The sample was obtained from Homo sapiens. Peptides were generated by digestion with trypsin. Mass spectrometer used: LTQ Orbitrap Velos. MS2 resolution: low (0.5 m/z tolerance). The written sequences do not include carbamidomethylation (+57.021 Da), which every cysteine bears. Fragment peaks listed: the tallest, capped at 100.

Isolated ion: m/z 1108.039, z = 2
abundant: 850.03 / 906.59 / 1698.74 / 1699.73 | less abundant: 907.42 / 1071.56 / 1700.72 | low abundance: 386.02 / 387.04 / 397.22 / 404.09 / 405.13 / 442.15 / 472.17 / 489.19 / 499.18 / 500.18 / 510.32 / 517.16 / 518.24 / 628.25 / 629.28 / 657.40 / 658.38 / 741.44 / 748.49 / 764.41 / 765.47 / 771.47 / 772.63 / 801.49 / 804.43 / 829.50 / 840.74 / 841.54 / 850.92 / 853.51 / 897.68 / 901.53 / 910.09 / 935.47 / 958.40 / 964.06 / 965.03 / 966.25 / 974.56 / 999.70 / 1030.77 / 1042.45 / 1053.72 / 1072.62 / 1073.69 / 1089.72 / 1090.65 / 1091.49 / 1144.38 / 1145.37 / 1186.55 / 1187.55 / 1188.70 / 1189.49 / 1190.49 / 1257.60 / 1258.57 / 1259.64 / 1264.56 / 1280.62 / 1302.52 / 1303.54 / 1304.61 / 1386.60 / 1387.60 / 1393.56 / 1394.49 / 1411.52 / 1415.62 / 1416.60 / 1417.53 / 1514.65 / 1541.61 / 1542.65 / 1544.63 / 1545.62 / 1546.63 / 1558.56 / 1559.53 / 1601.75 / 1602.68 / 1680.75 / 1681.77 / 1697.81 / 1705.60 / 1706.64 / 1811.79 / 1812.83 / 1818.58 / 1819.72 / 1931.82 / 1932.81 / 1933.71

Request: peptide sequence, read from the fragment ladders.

Precursor record: m/z 1108.039 | charge 2+ | neutral mass 2214.063 Da.

y ions, from the C-terminus, starting at water plus a proton (19.018):
y ion 397.22: +378.20 = residues not identified by this step
y ion 510.32: +113.10 = L/I
y ion 657.40: +147.08 = F
y ion 804.43: +147.03 = F
y ion 935.47: +131.04 = M
y ion 1071.56: +136.09 = residues not identified by this step
y ion 1186.55: +114.99 = D
y ion 1257.60: +71.05 = A
y ion 1386.60: +129.00 = E
y ion 1514.65: +128.05 = K/Q
y ion 1601.75: +87.10 = S
y ion 1698.74: +96.99 = P
Last y -> MH+ (whole peptide): 516.33 = residues not identified by this step

b series | from N-terminus | start H+ (1.007):
b ion 404.09: +403.08 = residues not identified by this step
b ion 517.16: +113.07 = L/I
b ion 958.40: +441.24 = residues not identified by this step
b ion 1144.38: +185.98 = a gap that may be W, or A + D, or E + G, or S + V (this step gives no order)
b ion 1411.52: +267.14 = residues not identified by this step
b ion 1558.56: +147.04 = F
b ion 1705.60: +147.04 = F
b ion 1931.82: +226.22 = a gap that may be E + P, or L/I + L/I (this step gives no order)
Gap between the last b ion and the whole peptide (MH+, less water): 265.24 = a gap that may be H + K/Q (this step gives no order)

The complement of y 397.22 lies 112.96 from b 1931.82: L/I

Sequence with mass gaps: <gap 403.08>LPS(K/Q)EAD<gap 136.09>MFFLL<gap 265.24>. Each L may be isoleucine.

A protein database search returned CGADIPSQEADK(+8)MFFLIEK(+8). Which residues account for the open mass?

- C(cam)GAD: calculated 403.116, observed 403.08
- K(+8): calculated 136.109, observed 136.09
- EK(+8): calculated 265.152, observed 265.24
The whole peptide comes to 2214.067 Da, against 2214.063 measured.

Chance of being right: 99%
Peak assignments:
386.02 → b4-H2O
397.22 → y3
404.09 → b4
405.13 → b4 iso1
489.19 → a5
499.18 → b5-H2O
510.32 → y4
517.16 → b5
518.24 → b5 iso1
657.40 → y5
658.38 → y5 iso1
804.43 → y6
850.03 → y14^2+
906.59 → y15^2+
935.47 → y7
958.40 → b9
964.06 → y16^2+
1071.56 → y8
1072.62 → y8 iso1
1144.38 → b11
1145.37 → b11 iso1
1186.55 → y9
1187.55 → y9 iso1
1257.60 → y10
1258.57 → y10 iso1
1386.60 → y11
1387.60 → y11 iso1
1393.56 → b13-H2O
1394.49 → b13-NH3
1411.52 → b13
1514.65 → y12
1541.61 → b14-NH3
1542.65 → b14-NH3 iso1
1558.56 → b14
1559.53 → b14 iso1
1601.75 → y13
1602.68 → y13 iso1
1680.75 → y14-H2O
1681.77 → y14-NH3
1698.74 → y14
1699.73 → y14 iso1
1705.60 → b15
1706.64 → b15 iso1
1931.82 → b17
1932.81 → b17 iso1